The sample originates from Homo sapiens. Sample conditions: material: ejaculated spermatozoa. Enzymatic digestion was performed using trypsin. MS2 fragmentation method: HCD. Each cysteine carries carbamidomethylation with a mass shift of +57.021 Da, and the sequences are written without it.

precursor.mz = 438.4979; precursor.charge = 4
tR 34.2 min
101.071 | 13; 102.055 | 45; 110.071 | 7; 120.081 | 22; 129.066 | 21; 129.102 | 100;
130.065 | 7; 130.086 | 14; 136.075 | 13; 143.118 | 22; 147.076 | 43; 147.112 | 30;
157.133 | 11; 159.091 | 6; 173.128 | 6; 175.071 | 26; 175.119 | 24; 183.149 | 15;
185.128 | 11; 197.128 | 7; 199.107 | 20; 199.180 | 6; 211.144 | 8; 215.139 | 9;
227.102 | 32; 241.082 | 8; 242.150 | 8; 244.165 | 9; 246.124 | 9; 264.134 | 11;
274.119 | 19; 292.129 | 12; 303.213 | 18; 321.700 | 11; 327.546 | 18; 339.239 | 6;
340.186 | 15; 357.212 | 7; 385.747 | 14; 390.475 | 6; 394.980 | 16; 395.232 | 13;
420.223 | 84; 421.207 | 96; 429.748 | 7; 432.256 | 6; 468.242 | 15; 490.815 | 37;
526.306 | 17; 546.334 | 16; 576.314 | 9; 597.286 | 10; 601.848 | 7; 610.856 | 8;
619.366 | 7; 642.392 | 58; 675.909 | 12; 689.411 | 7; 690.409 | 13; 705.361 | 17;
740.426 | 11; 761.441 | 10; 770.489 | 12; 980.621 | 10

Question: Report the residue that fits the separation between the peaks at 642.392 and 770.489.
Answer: Delta = 128.097; match: lysine (K) (residue mass 128.095).

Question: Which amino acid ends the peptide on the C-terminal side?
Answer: R, that is, arginine.

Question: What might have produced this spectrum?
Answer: SSPEIQEPIKPLEKR, 0.99

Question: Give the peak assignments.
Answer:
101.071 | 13 Q immonium; 102.055 | 45 E immonium; 110.071 | 7 ?; 120.081 | 22 ?; 129.066 | 21 ?; 129.102 | 100 ?;
130.065 | 7 ?; 130.086 | 14 ?; 136.075 | 13 ?; 143.118 | 22 ?; 147.076 | 43 a2; 147.112 | 30 ?;
157.133 | 11 ?; 159.091 | 6 ?; 173.128 | 6 ?; 175.071 | 26 b2; 175.119 | 24 y1; 183.149 | 15 ?;
185.128 | 11 ?; 197.128 | 7 ?; 199.107 | 20 ?; 199.180 | 6 ?; 211.144 | 8 ?; 215.139 | 9 ?;
227.102 | 32 ?; 241.082 | 8 ?; 242.150 | 8 ?; 244.165 | 9 ?; 246.124 | 9 ?; 264.134 | 11 ?;
274.119 | 19 ?; 292.129 | 12 ?; 303.213 | 18 y2; 321.700 | 11 y5^2; 327.546 | 18 y8^3; 339.239 | 6 int(PIK);
340.186 | 15 int(PEI); 357.212 | 7 ?; 385.747 | 14 y6^2; 390.475 | 6 ?; 394.980 | 16 y13^4; 395.232 | 13 y13^4+i;
420.223 | 84 ?; 421.207 | 96 ?; 429.748 | 7 ?; 432.256 | 6 y3; 468.242 | 15 int(PEIQ); 490.815 | 37 y8^2;
526.306 | 17 y13^3; 546.334 | 16 y9-H2O^2; 576.314 | 9 ?; 597.286 | 10 int(PEIQE); 601.848 | 7 ?; 610.856 | 8 y10-NH3^2;
619.366 | 7 y10^2; 642.392 | 58 y5; 675.909 | 12 y11^2; 689.411 | 7 ?; 690.409 | 13 ?; 705.361 | 17 ?;
740.426 | 11 y12^2; 761.441 | 10 ?; 770.489 | 12 y6; 980.621 | 10 y8